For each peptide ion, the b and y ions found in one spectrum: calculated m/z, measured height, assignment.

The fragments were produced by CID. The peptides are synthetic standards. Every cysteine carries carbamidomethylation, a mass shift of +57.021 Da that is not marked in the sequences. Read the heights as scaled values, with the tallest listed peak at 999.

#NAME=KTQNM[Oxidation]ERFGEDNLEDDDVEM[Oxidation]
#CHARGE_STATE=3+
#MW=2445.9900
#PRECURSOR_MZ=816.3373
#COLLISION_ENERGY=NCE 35
mz[295.096] = 111 (y2) | mz[310.147] = 3 (b5^2) | mz[358.208] = 10 (b3) | mz[394.164] = 57 (y3) |
mz[452.719] = 10 (b7^2) | mz[472.251] = 14 (b4) | mz[509.191] = 57 (y4) | mz[526.253] = 28 (b8^2) |
mz[619.285] = 37 (b10^2) | mz[619.287] = 37 (b5) | mz[624.218] = 25 (y5) | mz[676.799] = 187 (b11^2) |
mz[733.820] = 915 (b12^2) | mz[739.245] = 53 (y6) | mz[748.329] = 15 (b6) | mz[790.362] = 139 (b13^2) |
mz[850.341] = 17 (y14^2) | mz[854.883] = 71 (b14^2) | mz[868.288] = 32 (y7) | mz[904.431] = 10 (b7) |
mz[912.397] = 81 (b15^2) | mz[914.863] = 12 (y15^2) | mz[969.910] = 111 (b16^2) | mz[981.372] = 18 (y8) |
mz[988.380] = 20 (y16^2) | mz[1027.424] = 105 (b17^2) | mz[1045.402] = 19 (y17^2) | mz[1076.958] = 856 (b18^2) |
mz[1095.415] = 12 (y9) | mz[1109.431] = 14 (y18^2) | mz[1141.479] = 999 (b19^2) | mz[1159.955] = 11 (y19^2) |
mz[1210.442] = 127 (y10) | mz[1237.563] = 11 (b10) | mz[1339.484] = 37 (y11) | mz[1352.590] = 68 (b11) |
mz[1396.506] = 2 (y12) | mz[1466.633] = 85 (b12) | mz[1543.574] = 1 (y13)

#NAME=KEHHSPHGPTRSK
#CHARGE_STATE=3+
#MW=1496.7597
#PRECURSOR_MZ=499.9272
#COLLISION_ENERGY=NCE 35
mz[147.113] = 15 (y1) | mz[195.627] = 20 (y3^2) | mz[234.145] = 157 (y2) | mz[246.150] = 15 (y4^2) |
mz[258.145] = 184 (b2) | mz[310.151] = 94 (b5^2) | mz[323.188] = 149 (y6^2) | mz[390.246] = 107 (y3) |
mz[391.717] = 163 (y7^2) | mz[395.204] = 211 (b3) | mz[427.207] = 185 (b7^2) | mz[440.243] = 248 (y8^2) |
mz[455.718] = 738 (b8^2) | mz[483.759] = 843 (y9^2) | mz[491.294] = 853 (y4) | mz[532.263] = 68 (b4) |
mz[552.289] = 564 (y10^2) | mz[554.768] = 122 (b10^2) | mz[588.346] = 636 (y5) | mz[620.818] = 686 (y11^2) |
mz[645.368] = 509 (y6) | mz[676.334] = 821 (b12^2) | mz[685.340] = 999 (y12^2) | mz[716.347] = 14 (b6) |
mz[782.427] = 39 (y7) | mz[879.480] = 84 (y8) | mz[1007.481] = 27 (b9)

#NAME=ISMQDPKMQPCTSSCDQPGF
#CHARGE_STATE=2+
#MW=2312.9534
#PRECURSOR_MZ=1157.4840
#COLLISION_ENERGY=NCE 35
mz[332.164] = 3 (b3) | mz[448.219] = 62 (y4) | mz[460.222] = 25 (b4) | mz[563.246] = 8 (y5) |
mz[575.249] = 359 (b5) | mz[658.793] = 10 (b11^2) | mz[672.302] = 15 (b6) | mz[709.317] = 4 (b12^2) |
mz[723.277] = 46 (y6) | mz[752.833] = 10 (b13^2) | mz[796.349] = 10 (b14^2) | mz[800.397] = 31 (b7) |
mz[810.309] = 91 (y7) | mz[821.837] = 19 (y14^2) | mz[870.363] = 744 (y15^2) | mz[876.365] = 40 (b15^2) |
mz[897.341] = 135 (y8) | mz[927.876] = 30 (y16^2) | mz[931.438] = 113 (b8) | mz[933.878] = 51 (b16^2) |
mz[998.388] = 847 (y9) | mz[1046.434] = 78 (b18^2) | mz[1059.496] = 999 (b9) | mz[1100.942] = 28 (y19^2) |
mz[1255.472] = 952 (y11) | mz[1316.580] = 52 (b11) | mz[1383.530] = 85 (y12) | mz[1417.627] = 101 (b12) |
mz[1504.659] = 106 (b13) | mz[1514.571] = 54 (y13) | mz[1591.691] = 70 (b14) | mz[1642.666] = 11 (y14) |
mz[1739.719] = 700 (y15) | mz[1751.722] = 23 (b15) | mz[1854.745] = 62 (y16) | mz[1866.749] = 98 (b16) |
mz[1994.807] = 278 (b17)

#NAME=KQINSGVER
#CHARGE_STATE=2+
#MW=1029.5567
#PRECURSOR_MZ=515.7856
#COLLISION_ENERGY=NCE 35
mz[175.119] = 192 (y1) | mz[257.161] = 117 (b2) | mz[274.145] = 43 (y5^2) | mz[286.164] = 56 (b5^2) |
mz[304.162] = 145 (y2) | mz[314.674] = 19 (b6^2) | mz[331.167] = 57 (y6^2) | mz[364.208] = 38 (b7^2) |
mz[370.245] = 50 (b3) | mz[403.230] = 88 (y3) | mz[428.730] = 130 (b8^2) | mz[451.738] = 275 (y8^2) |
mz[460.251] = 301 (y4) | mz[484.288] = 697 (b4) | mz[547.283] = 239 (y5) | mz[571.320] = 36 (b5) |
mz[661.326] = 535 (y6) | mz[727.410] = 72 (b7) | mz[774.410] = 854 (y7) | mz[856.452] = 124 (b8) |
mz[902.469] = 999 (y8)

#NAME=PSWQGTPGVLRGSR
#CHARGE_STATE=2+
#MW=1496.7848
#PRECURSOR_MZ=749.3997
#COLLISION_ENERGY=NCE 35
mz[262.151] = 86 (y2) | mz[319.172] = 412 (y3) | mz[371.171] = 163 (b3) | mz[421.254] = 165 (y8^2) |
mz[475.274] = 134 (y4) | mz[499.230] = 410 (b4) | mz[500.288] = 234 (y10^2) | mz[556.251] = 135 (b5) |
mz[564.318] = 319 (y11^2) | mz[588.358] = 144 (y5) | mz[590.317] = 103 (b11^2) | mz[618.828] = 91 (b12^2) |
mz[657.299] = 903 (b6) | mz[657.357] = 903 (y12^2) | mz[662.344] = 112 (b13^2) | mz[687.426] = 165 (y6) |
mz[700.873] = 824 (y13^2) | mz[754.352] = 27 (b7) | mz[811.373] = 34 (b8) | mz[841.500] = 999 (y8) |
mz[910.442] = 67 (b9) | mz[942.548] = 83 (y9) | mz[999.569] = 453 (y10) | mz[1023.526] = 98 (b10) |
mz[1127.628] = 100 (y11) | mz[1179.627] = 258 (b11) | mz[1236.648] = 30 (b12) | mz[1313.707] = 12 (y12) |
mz[1323.680] = 430 (b13) | mz[1400.739] = 11 (y13)

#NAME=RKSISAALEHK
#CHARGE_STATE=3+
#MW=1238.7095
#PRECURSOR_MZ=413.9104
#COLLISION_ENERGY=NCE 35
mz[143.105] = 27 (b2^2) | mz[147.113] = 197 (y1) | mz[207.111] = 52 (y3^2) | mz[243.163] = 96 (b4^2) |
mz[263.653] = 155 (y4^2) | mz[284.172] = 336 (y2) | mz[285.203] = 186 (b2) | mz[299.171] = 391 (y5^2) |
mz[322.198] = 207 (b6^2) | mz[334.690] = 251 (y6^2) | mz[357.716] = 284 (b7^2) | mz[372.235] = 189 (b3) |
mz[378.206] = 377 (y7^2) | mz[414.259] = 49 (b8^2) | mz[434.748] = 77 (y8^2) | mz[478.264] = 543 (y9^2) |
mz[478.780] = 543 (b9^2) | mz[485.319] = 416 (b4) | mz[526.298] = 433 (y4) | mz[547.309] = 999 (b10^2) |
mz[572.352] = 169 (b5) | mz[597.336] = 334 (y5) | mz[643.389] = 123 (b6) | mz[668.373] = 123 (y6) |
mz[714.426] = 25 (b7) | mz[755.405] = 92 (y7) | mz[827.510] = 25 (b8) | mz[868.489] = 4 (y8) |
mz[955.521] = 3 (y9) | mz[956.552] = 58 (b9)

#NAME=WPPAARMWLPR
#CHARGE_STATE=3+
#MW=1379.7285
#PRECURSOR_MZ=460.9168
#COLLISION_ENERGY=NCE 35
mz[175.119] = 20 (y1) | mz[193.132] = 4 (y3^2) | mz[272.172] = 23 (y2) | mz[284.139] = 144 (b2) |
mz[286.171] = 13 (y4^2) | mz[340.187] = 9 (b6^2) | mz[351.691] = 5 (y5^2) | mz[381.192] = 34 (b3) |
mz[385.256] = 42 (y3) | mz[429.742] = 31 (y6^2) | mz[452.229] = 184 (b4) | mz[465.261] = 7 (y7^2) |
mz[500.779] = 10 (y8^2) | mz[523.266] = 59 (b5) | mz[549.305] = 999 (y9^2) | mz[571.335] = 15 (y4) |
mz[597.832] = 564 (y10^2) | mz[603.816] = 13 (b10^2) | mz[679.367] = 43 (b6) | mz[702.376] = 5 (y5) |
mz[810.408] = 2 (b7) | mz[929.514] = 4 (y7) | mz[996.487] = 1 (b8)